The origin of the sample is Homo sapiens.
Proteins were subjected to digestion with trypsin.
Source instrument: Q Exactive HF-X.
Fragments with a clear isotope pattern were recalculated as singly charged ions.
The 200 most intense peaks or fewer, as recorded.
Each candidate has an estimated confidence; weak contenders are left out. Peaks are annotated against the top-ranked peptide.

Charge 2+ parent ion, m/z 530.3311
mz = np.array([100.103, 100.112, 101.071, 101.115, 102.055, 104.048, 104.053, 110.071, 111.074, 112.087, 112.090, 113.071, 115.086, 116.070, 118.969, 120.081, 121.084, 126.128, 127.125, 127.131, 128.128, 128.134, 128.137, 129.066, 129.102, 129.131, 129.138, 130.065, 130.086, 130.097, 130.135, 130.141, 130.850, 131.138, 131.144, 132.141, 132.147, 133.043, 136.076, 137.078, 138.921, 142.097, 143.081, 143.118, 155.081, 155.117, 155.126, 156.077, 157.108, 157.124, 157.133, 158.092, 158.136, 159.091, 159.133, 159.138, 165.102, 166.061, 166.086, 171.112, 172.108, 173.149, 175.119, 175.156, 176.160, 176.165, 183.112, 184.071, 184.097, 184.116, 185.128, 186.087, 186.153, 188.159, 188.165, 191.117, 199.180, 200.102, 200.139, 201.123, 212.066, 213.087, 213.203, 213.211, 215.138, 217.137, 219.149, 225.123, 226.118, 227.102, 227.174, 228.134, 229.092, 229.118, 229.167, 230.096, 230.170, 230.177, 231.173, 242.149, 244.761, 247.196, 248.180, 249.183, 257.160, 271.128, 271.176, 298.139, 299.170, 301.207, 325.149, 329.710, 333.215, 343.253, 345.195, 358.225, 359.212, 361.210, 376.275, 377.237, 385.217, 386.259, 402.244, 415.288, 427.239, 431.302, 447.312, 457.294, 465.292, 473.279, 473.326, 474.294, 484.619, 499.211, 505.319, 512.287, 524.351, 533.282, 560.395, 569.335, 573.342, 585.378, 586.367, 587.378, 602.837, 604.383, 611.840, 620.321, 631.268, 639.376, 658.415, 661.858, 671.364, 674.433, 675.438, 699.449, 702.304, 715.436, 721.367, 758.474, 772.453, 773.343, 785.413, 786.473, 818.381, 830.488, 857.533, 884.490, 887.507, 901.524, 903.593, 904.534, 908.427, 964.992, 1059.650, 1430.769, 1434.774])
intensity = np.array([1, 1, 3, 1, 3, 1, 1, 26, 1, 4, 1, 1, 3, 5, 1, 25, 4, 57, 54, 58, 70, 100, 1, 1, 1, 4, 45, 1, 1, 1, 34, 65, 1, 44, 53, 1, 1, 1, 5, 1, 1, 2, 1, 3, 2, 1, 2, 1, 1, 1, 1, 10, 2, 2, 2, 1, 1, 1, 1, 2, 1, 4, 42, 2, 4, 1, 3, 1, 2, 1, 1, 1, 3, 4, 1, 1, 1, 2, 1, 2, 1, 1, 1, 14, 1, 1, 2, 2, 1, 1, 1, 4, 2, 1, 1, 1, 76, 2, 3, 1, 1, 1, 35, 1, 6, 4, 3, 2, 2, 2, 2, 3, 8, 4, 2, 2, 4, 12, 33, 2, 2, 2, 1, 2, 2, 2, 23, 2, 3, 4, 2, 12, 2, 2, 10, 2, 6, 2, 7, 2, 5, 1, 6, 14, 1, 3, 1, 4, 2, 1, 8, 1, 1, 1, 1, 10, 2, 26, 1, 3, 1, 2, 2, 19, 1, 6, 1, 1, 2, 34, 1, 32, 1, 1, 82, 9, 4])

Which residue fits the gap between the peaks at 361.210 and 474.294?
A difference of 113.084 is observed; it matches leucine or isoleucine (L/I), residue mass 113.084.

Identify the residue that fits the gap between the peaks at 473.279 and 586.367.
Gap of 113.088 observed, consistent with residue mass 113.084 for leucine or isoleucine (L/I).

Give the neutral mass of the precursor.
First m/z − 1.00728, then × 2: 1058.648 Da.

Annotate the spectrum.
175.119  y1
402.244  y4
473.279  y5
586.367  y6
699.449  y7
361.210  b1
474.294  b2
587.378  b3
658.415  b4
715.436  b5
786.473  b6
157.108  y1-H2O
158.092  y1-NH3
257.160  y2-NH3
385.217  y4-NH3
569.335  y6-NH3
333.215  a1
758.474  a6
1059.650  precursor
200.102  int. AGA
228.134  int. GAV
242.149  int. LAG
299.170  int. AGAV
104.053  immonium M
112.087  immonium R-NH3
230.170  cleaved tag
126.128  reporter
127.125  reporter
127.131  reporter
128.128  reporter
128.134  reporter
128.137  reporter
129.131  reporter
129.138  reporter
130.135  reporter
130.141  reporter
131.138  reporter
131.144  reporter
132.141  reporter 13C
132.147  reporter 13C
231.173  cleaved tag 13C

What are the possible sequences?
[TMT6plex]-MLLAGAVR [confident]